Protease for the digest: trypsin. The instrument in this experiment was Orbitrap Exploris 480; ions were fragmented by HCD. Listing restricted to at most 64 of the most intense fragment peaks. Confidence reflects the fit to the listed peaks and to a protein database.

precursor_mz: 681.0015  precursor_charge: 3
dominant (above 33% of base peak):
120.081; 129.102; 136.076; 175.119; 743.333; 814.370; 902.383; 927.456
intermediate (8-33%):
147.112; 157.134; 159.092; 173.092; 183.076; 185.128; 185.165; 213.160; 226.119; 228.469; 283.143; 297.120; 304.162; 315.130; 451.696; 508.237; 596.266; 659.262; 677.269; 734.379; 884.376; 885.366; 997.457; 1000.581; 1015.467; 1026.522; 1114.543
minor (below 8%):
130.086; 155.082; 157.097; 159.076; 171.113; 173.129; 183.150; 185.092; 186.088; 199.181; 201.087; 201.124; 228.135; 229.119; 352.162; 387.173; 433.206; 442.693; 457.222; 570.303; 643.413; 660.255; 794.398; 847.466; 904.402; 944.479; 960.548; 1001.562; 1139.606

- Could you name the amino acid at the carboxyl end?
  Residue: arginine (R).

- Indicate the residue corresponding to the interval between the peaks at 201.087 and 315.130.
  Between the peaks lies a gap of 114.043, matching asparagine (N), for which the residue mass is 114.043.

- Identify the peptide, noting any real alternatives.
  EANMKCPQIVIAFYEER [99%]

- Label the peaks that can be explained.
  175.119,y1
304.162,y2
433.206,y3
596.266,y4
743.333,y5
814.370,y6
927.456,y7
1026.522,y8
1139.606,y9
570.303,y9^2
201.087,b2
315.130,b3
677.269,b6
902.383,b8
451.696,b8^2
1015.467,b9
508.237,b9^2
1114.543,b10
183.076,b2-H2O
297.120,b3-H2O
659.262,b6-H2O
884.376,b8-H2O
442.693,b8-H2O^2
997.457,b9-H2O
173.092,a2
157.134,int(IA-CO)
185.128,int(IA)
185.165,int(IV-CO)
186.088,int(AN)
213.160,int(IV)
226.119,int(PQ)
457.222,int(KCPQ)
120.081,imm F
136.076,imm Y

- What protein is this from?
  Chromobox protein homolog 3 (CBX3, Q13185), residues 155 to 171.

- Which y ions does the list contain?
  y1, y2, y3, y4, y5, y6, y7, y8 and y9.

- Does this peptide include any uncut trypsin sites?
  The sequence shows 1: after K5.